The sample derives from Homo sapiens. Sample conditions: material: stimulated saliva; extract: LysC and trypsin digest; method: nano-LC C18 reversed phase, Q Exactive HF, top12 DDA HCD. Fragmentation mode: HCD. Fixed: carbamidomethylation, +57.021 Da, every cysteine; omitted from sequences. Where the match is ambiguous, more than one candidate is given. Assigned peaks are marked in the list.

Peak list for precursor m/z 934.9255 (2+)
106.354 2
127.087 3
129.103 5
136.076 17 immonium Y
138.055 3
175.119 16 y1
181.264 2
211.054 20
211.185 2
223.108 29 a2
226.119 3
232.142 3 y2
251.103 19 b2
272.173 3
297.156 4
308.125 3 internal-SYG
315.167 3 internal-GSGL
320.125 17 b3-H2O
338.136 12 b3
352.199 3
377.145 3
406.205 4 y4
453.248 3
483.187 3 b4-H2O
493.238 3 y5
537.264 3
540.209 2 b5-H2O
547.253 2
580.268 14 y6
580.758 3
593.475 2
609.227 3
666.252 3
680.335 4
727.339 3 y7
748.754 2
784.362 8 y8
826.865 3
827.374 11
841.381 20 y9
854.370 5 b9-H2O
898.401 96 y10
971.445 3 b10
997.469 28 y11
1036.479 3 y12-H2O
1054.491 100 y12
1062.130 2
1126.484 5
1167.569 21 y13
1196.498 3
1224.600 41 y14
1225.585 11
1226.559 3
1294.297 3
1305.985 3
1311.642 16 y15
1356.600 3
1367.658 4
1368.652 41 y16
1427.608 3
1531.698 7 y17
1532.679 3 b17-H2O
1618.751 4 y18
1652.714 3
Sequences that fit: {"SYSYGSGLGVGGGFSSSSGR": 0.99}
Modified residues: none; Formula: C79H117N23O30; Mass error: +1.5 ppm; Matched intensity: 80%; Neutral mass: 1867.836 Da; Residues the ladder does not order: S1-Y2